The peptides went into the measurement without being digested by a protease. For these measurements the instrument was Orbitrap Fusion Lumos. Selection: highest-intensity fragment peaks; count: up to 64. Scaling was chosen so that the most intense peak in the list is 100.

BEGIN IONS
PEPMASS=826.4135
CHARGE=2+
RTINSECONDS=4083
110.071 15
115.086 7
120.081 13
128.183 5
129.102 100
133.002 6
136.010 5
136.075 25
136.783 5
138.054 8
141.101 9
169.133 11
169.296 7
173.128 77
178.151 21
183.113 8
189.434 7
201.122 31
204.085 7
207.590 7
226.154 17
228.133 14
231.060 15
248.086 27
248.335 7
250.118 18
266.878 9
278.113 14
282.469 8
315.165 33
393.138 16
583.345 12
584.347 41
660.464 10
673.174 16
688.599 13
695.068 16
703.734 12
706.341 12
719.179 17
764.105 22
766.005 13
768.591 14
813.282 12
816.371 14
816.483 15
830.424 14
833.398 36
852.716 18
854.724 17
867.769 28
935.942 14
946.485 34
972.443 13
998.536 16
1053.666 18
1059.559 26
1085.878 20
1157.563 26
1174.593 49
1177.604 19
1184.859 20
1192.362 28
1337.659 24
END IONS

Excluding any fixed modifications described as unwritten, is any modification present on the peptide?
Negative.

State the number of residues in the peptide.
14 amino acid residues.

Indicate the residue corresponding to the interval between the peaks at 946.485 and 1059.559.
Peak-to-peak difference 113.074; matches leucine or isoleucine (L/I), residue mass 113.084.

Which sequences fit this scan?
{"SINYDLLKTENLND": "99%"}

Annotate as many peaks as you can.
y2 248.086
y7 833.398
y8 946.485
y9 1059.559
y10 1174.593
y11 1337.659
b2 201.122
b3 315.165
b6 706.341
b10 1177.604
y2-NH3 231.060
y7-NH3 816.371
y10-NH3 1157.563
b2-H2O 183.113
a2 173.128
internal NYD 393.138
imm Y 136.075